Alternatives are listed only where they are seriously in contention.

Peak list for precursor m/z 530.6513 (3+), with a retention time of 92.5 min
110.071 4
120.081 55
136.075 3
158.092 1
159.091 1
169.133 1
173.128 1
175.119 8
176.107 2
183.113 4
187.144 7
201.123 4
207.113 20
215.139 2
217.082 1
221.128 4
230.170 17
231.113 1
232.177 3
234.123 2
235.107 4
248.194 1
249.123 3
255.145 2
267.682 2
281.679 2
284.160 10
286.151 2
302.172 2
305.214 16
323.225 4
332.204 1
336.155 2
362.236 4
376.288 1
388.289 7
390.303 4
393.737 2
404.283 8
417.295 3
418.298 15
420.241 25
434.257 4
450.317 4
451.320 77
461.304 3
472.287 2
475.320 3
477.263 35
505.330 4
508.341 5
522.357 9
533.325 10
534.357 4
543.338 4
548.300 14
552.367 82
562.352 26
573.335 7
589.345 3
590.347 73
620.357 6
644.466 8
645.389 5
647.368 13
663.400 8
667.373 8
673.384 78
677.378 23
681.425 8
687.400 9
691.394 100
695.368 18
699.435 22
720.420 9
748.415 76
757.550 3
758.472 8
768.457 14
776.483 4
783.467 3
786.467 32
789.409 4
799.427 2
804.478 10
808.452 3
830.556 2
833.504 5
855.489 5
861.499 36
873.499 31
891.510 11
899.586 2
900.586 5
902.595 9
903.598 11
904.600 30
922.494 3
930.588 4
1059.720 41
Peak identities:
  451.320 y1+ +K[TMTpro]
  552.367 y2+ +T
  699.435 y3+ +F
  786.467 y4+ +S
  393.737 y4++
  420.241 b1+ +[TMTpro]-D
  477.263 b2+ +G
  590.347 b3+ +L
  691.394 b4+ +T
  804.478 b5+ +I
  891.510 b6+ +S
  534.357 y2-H2O+
  267.682 y2-H2O++
  681.425 y3-H2O+
  768.457 y4-H2O+
  673.384 b4-H2O+
  873.499 b6-H2O+
  562.352 a3+
  663.400 a4+
  776.483 a5+
  173.128 int. IS-CO
  183.113 int. IS-H2O
  187.144 int. LT-CO
  201.123 int. IS
  207.113 int. SF-CO
  215.139 int. LT
  221.128 int. FT-CO
  231.113 int. FT-H2O
  235.107 int. SF
  249.123 int. FT
  284.160 int. TIS-H2O
  302.172 int. TIS
  336.155 int. SFT
  120.081 Imm-F
  305.214 cleaved tag
Likeliest peptide: [TMTpro]-DGLTISFTK[TMTpro]
Reliability: almost certain, 99%
Mods: a TMTpro tag on the N-terminus and a TMTpro tag on K9; Calculated monoisotopic mass: 1588.9322 Da; Explained intensity: 60%; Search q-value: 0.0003; Protein: Ubiquitin carboxyl-terminal hydrolase 9X (Usp9x, P70398); Protein positions: 122-130; Organism: Mus musculus; Observed mass: 1588.932 Da; Order not shown by the fragments: none

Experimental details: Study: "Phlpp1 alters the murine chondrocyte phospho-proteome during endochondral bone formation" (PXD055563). organism=Mus musculus. Peptides were generated by digestion with trypsin. MS instrument: Orbitrap Fusion Lumos.